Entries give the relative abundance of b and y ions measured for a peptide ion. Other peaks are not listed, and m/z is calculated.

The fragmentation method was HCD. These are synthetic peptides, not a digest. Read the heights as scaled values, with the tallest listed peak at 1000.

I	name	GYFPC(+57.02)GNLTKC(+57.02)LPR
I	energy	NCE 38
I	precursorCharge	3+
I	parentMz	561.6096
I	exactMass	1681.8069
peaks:
175.119;160 = y(1),
221.092;480 = b(2),
272.172;410 = y(2),
273.147;10 = y(4)²⁺,
337.194;50 = y(5)²⁺,
368.160;30 = b(3),
385.256;190 = y(3),
387.718;40 = y(6)²⁺,
444.260;30 = y(7)²⁺,
501.282;50 = y(8)²⁺,
529.792;220 = y(9)²⁺,
545.286;640 = y(4),
609.808;870 = y(10)²⁺,
658.334;1000 = y(11)²⁺,
673.381;420 = y(5),
731.868;120 = y(12)²⁺,
774.429;630 = y(6),
887.513;200 = y(7),
1001.556;130 = y(8),
1058.578;570 = y(9),
1218.608;330 = y(10)
//

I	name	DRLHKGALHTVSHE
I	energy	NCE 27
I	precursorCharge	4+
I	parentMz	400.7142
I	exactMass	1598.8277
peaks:
148.060;539 = y(1),
261.643;231 = b(4)²⁺,
285.119;231 = y(2),
286.637;154 = y(5)²⁺,
325.690;1000 = b(5)²⁺,
343.530;846 = b(9)³⁺,
355.167;154 = y(6)²⁺,
360.193;231 = y(10)³⁺,
372.151;539 = y(3),
377.212;231 = b(10)³⁺,
385.219;154 = b(3),
446.262;154 = b(8)²⁺,
471.220;385 = y(4),
475.738;769 = y(9)²⁺,
484.932;231 = b(13)³⁺,
514.791;539 = b(9)²⁺,
522.278;615 = b(4),
539.786;308 = y(10)²⁺,
572.267;615 = y(5),
658.365;231 = b(12)²⁺
//

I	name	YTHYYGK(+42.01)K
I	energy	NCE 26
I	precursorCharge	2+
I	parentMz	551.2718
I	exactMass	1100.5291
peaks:
147.113;190 = y(1),
265.118;70 = b(2),
317.218;60 = y(2),
374.240;90 = y(3),
402.177;140 = b(3),
419.216;1000 = y(6)²⁺,
469.740;250 = y(7)²⁺,
537.303;170 = y(4),
565.241;70 = b(4),
700.366;330 = y(5),
728.304;20 = b(5),
837.425;220 = y(6),
938.473;30 = y(7),
955.431;70 = b(7)
//

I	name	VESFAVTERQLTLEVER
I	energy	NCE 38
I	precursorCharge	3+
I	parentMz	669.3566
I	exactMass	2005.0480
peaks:
175.119;430 = y(1),
229.118;410 = b(2),
304.162;30 = y(2),
316.150;80 = b(3),
403.230;130 = y(3),
532.273;70 = y(4),
572.328;160 = y(9)²⁺,
636.849;30 = y(10)²⁺,
645.357;80 = y(5),
687.373;180 = y(11)²⁺,
736.907;300 = y(12)²⁺,
737.899;30 = b(13)²⁺,
746.404;160 = y(6),
772.426;520 = y(13)²⁺,
845.960;250 = y(14)²⁺,
859.488;70 = y(7),
889.476;1000 = y(15)²⁺,
953.997;310 = y(16)²⁺,
987.547;120 = y(8),
1603.833;20 = b(14)
//

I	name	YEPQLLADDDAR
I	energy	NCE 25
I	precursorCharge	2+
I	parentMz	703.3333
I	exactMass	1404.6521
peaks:
246.156;50 = y(2),
293.113;70 = b(2),
476.210;10 = y(4),
557.280;1000 = y(10)²⁺,
591.237;30 = y(5),
631.309;30 = b(5),
662.274;120 = y(6),
744.393;20 = b(6),
775.358;120 = y(7),
888.442;100 = y(8),
1016.501;10 = y(9),
1113.553;150 = y(10)
//